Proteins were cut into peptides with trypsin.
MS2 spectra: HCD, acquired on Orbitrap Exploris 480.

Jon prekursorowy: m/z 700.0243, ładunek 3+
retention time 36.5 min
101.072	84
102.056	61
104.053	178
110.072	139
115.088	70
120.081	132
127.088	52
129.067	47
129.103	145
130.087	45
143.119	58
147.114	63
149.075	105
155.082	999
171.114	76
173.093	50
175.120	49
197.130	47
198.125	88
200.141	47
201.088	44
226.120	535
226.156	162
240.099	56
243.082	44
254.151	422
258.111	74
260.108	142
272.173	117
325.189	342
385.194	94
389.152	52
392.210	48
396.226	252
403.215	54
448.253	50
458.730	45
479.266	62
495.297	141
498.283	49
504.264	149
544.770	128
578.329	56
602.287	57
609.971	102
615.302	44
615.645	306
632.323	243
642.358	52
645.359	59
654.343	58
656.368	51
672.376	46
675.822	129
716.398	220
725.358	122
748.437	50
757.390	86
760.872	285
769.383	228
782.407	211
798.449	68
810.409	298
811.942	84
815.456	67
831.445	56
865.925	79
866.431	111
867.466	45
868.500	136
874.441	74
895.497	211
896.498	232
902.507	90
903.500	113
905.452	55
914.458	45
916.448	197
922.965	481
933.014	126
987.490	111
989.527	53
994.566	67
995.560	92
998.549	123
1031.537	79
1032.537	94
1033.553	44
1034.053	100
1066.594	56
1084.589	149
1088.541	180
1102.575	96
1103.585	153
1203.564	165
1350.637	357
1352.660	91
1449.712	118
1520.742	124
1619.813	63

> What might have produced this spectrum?
  PGVPQVAVFDTAFHQTMPR	high, 99%

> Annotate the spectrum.
101.072 imm Q; 104.053 imm M; 110.072 imm H; 120.081 imm F; 127.088 a2; 143.119 internal VA-CO; 155.082 b2; 171.114 internal VA; 173.093 internal TA; 175.120 y1; 197.130 internal VP; 198.125 internal PQ-CO; 226.120 internal PQ; 226.156 a3; 254.151 b3; 272.173 y2; 325.189 internal VPQ; 385.194 y6++; 396.226 internal PQVA; 403.215 y3; 458.730 y7++; 479.266 b5; 495.297 internal PQVAV; 504.264 y4; 544.770 y9++; 578.329 b6; 602.287 y10++; 615.302 y5-NH3; 615.645 y16+++; 632.323 y5; 675.822 y11++; 725.358 y12++; 748.437 b8; 760.872 y13++; 769.383 y6; 810.409 y14++; 865.925 y15-NH3++; 866.431 y15-NH3++ M+1; 874.441 y15++; 905.452 b17-NH3++; 914.458 y16-NH3++; 916.448 y7; 922.965 y16++; 987.490 y8; 1088.541 y9; 1203.564 y10; 1350.637 y11; 1449.712 y12; 1520.742 y13; 1619.813 y14